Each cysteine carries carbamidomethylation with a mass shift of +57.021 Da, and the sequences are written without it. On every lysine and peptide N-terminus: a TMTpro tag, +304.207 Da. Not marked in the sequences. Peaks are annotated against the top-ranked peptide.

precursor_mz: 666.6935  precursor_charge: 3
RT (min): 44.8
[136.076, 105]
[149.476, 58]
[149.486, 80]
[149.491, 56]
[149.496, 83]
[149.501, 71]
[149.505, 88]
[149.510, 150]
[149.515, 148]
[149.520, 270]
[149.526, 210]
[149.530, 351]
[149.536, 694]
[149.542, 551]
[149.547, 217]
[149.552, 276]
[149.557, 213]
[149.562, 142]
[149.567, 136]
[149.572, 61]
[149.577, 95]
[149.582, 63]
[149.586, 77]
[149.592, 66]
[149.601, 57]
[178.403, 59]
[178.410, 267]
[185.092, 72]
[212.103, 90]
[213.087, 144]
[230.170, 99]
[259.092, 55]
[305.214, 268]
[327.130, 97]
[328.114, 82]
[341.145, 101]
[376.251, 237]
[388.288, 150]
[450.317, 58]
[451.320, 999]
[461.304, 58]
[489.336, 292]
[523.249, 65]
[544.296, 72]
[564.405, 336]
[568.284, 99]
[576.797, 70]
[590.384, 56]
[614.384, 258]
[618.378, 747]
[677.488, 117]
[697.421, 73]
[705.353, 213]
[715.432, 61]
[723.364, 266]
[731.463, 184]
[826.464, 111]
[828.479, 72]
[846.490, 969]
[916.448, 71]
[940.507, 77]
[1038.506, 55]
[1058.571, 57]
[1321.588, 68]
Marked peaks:
y1 +K	451.320
y2 +Y	614.384
y3 +T	715.432
y4 +E[Dehydrated]	826.464
y5 +N	940.507
y7^2+ +PD	576.797
b1 +A	376.251
b2 +L	489.336
b3 +E	618.378
b4 +L	731.463
b5 +D	846.490
b7 +PD	1058.571
y3-18	697.421
y6-17	1038.506
y7-17^2+	568.284
b5-18	828.479
a3	590.384
internal PDN	327.130
internal DPD	328.114
immonium Y	136.076
whole tag	305.214
ID: ALELDPDNE[Dehydrated]TYK
Posterior probability: 0.60
Runners-up: ALELDPDNET[Dehydrated]YK, probability 0.25
Same sequence; the site is what is uncertain.
Protein match: Small glutamine-rich tetratricopeptide repeat-containing protein alpha (SGTA, O43765)
Protein positions: 185-196
Neutral mass: 1997.059 Da

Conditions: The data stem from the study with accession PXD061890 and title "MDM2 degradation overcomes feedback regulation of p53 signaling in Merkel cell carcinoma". Sample: Homo sapiens. Protease used: trypsin. These are HCD spectra acquired on Orbitrap Fusion Lumos.